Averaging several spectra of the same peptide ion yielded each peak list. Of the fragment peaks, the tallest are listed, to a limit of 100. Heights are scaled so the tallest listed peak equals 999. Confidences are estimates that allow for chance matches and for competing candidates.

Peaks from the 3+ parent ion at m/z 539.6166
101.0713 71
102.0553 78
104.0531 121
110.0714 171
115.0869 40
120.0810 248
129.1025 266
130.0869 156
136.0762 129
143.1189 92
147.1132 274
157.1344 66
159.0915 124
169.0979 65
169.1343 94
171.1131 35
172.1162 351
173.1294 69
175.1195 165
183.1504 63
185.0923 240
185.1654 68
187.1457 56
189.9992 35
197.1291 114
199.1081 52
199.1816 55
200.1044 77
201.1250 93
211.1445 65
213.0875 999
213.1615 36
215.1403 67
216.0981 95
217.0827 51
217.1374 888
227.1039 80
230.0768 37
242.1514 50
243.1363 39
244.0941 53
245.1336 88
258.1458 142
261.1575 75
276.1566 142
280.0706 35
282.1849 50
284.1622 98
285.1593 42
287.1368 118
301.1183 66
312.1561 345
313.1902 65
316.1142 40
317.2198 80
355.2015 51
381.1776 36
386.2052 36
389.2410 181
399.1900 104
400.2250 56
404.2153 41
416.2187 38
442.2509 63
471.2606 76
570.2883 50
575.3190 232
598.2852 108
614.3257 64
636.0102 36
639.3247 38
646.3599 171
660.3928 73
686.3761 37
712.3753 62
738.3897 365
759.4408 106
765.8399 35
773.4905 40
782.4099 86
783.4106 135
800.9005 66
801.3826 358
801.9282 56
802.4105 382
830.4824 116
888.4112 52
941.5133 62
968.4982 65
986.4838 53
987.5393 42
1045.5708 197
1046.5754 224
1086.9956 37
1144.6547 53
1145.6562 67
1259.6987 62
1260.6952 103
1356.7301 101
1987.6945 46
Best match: M(ox)IPDVSQALAWLEK
Posterior probability: 0.50
Close rivals: MIP(ox)DVSQALAWLEK [0.45]
Protein match: Glutamate--cysteine ligase (gshA, P0A6W9)
Fragment matches for the first candidate:
  147.1132 y1
  129.1025 y1-H2O
  575.3190 y4
  1046.5754 y9 13C
  1045.5708 y9
  389.2410 y3
  646.3599 y5
  130.0869 y1-NH3
  258.1458 y2-H2O
  276.1566 y2
  159.0915 imm. W
  104.0531 imm. M
  830.4824 y7
  197.1291 b2-CH4SO
  759.4408 y6
  1356.7301 y12
  102.0553 imm. E
  471.2606 y8-NH3++
  101.0713 imm. Q
  1145.6562 y10 13C
  941.5133 y8-NH3
  1144.6547 y10

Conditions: The sample was sourced from Escherichia coli. For these spectra the fragmentation method was HCD.